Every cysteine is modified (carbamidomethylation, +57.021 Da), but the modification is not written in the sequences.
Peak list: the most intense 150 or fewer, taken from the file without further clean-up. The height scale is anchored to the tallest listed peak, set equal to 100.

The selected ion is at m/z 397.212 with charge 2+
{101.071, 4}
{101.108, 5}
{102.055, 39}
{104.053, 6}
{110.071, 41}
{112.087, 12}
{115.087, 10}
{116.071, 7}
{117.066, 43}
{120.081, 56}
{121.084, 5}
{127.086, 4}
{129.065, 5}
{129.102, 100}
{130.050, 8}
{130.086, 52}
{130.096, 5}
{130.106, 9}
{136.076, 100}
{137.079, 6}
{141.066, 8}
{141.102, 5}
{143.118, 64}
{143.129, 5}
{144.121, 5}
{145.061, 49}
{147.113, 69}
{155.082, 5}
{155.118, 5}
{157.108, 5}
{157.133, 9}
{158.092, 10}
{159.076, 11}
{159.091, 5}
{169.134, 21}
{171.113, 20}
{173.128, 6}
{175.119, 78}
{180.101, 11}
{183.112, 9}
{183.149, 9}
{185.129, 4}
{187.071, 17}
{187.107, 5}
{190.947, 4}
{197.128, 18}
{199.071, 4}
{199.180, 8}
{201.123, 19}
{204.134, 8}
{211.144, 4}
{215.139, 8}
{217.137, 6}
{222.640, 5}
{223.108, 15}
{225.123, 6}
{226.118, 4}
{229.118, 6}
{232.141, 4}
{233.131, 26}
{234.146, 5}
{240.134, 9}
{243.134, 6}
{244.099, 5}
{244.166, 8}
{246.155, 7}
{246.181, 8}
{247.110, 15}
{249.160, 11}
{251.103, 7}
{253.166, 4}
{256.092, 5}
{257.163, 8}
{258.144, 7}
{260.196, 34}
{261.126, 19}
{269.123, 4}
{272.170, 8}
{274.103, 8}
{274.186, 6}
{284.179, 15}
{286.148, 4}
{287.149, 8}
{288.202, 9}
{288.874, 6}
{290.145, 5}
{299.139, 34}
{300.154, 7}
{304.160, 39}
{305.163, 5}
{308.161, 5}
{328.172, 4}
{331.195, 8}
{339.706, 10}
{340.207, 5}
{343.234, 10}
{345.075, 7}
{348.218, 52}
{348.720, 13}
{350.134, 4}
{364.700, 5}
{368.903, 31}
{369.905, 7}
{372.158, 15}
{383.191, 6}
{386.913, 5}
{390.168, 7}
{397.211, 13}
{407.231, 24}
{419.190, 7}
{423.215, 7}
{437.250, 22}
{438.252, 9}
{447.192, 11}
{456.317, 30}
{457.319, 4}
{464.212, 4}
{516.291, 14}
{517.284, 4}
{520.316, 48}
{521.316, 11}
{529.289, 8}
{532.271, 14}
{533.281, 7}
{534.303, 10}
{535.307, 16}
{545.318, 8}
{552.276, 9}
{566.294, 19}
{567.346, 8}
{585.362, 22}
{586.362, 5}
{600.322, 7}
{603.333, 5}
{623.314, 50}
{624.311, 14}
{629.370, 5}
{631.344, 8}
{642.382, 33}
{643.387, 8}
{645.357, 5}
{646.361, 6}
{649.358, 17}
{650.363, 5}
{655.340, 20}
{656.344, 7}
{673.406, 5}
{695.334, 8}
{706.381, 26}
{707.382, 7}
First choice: SGELM[Oxidation]IK (confidence 99%)
Mods: oxidation on M5; Molecular formula: C33H60N8O12S; Calculated mass: 792.4051 Da; Backbone bonds with an ion: 6 of 6; Protein's organism: Homo sapiens; Observed mass: 792.409 Da; Order not fixed by the main ion series: none
Fragment annotation: 147.113 y1 +K | 260.196 y2 +I | 407.231 y3 +M[Oxidation] | 520.316 y4 +L | 649.358 y5 +E | 706.381 y6 +G | 145.061 b2 +SG | 274.103 b3 +E | 129.102 y1-H2O | 130.086 y1-NH3 | 343.234 y3-CH4SO | 456.317 y4-CH4SO | 585.362 y5-CH4SO | 631.344 y5-H2O | 642.382 y6-CH4SO | 256.092 b3-H2O | 117.066 a2 | 397.211 precursor++ | 300.154 int. GEL | 372.158 int. ELM[Oxidation]-H2O | 390.168 int. ELM[Oxidation] | 447.192 int. GELM[Oxidation] | 101.108 immonium K | 102.055 immonium E | 104.053 immonium M | 457.319 y4-CH4SO M+1 | 521.316 y4 M+1 | 586.362 y5-CH4SO M+1 | 643.387 y6-CH4SO M+1 | 650.363 y5 M+1 | 707.382 y6 M+1

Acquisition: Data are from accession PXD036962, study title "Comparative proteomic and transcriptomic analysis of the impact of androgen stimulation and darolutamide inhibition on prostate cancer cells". Sample organism: Homo sapiens. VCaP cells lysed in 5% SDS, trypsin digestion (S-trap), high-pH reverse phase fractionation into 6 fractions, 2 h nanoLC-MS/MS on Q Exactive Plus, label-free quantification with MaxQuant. Recorded for this sample: strain: VCaP; material: prostate cancer cell line. The digestion used trypsin. Precursors were fragmented using HCD; instrument: Q Exactive Plus.